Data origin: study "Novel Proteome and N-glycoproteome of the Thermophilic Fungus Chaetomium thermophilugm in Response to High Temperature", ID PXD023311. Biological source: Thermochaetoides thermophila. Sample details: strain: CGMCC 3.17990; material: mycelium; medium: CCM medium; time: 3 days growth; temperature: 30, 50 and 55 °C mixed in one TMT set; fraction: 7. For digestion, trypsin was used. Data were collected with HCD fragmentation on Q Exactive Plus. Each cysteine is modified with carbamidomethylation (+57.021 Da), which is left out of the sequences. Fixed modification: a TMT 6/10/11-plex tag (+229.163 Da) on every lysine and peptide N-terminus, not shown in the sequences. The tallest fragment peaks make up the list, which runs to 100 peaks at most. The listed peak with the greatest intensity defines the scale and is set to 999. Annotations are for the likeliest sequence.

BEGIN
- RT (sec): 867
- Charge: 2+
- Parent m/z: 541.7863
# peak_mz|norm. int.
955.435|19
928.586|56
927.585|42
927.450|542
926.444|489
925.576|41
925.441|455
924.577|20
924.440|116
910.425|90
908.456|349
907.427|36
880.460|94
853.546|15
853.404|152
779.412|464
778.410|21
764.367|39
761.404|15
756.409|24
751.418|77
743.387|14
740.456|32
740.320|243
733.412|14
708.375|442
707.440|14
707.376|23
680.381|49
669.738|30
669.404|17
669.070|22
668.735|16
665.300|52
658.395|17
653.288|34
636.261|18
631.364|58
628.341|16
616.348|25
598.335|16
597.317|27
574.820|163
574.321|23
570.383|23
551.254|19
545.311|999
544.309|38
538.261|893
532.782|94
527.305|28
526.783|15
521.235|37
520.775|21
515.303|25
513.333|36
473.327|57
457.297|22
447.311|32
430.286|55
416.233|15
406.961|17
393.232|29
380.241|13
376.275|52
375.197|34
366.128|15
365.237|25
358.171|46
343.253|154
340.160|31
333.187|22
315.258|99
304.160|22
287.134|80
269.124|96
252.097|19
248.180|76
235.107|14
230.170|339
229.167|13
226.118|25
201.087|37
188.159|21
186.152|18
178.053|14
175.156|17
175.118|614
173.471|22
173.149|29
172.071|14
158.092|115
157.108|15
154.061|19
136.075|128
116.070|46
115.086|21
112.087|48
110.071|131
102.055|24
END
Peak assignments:
175.12: y1
304.16: y2
375.20: y3
538.26: y4
653.29: y5
740.32: y6
343.25: b1
430.29: b2
545.31: b3
708.38: b4
779.41: b5
908.46: b6
157.11: y1-H2O
158.09: y1-NH3
287.13: y2-NH3
358.17: y3-NH3
521.24: y4-NH3
636.26: y5-NH3
527.31: b3-H2O
761.40: b5-H2O
315.26: a1
680.38: a4
751.42: a5
880.46: a6
532.78: precursor-H2O++
201.09: int. AE
235.11: int. YA
366.13: int. SDY
102.06: imm(E)
112.09: imm(R-NH3)
136.08: imm(Y)
230.17: intact tag
Plausible peptides:
* LSDYAER - confident
Mods: only the fixed ones
Molecular formula: C44[13C]4H76N11[15N]O16
Cleavages seen: 6 of 6
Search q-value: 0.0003
Protein: Vacuolar protein sorting-associated protein 35 (CTHT_0035730, G0S709)
Protein positions: 299-305
Precursor neutral mass: 1081.558 Da
Residues the ladder does not order: none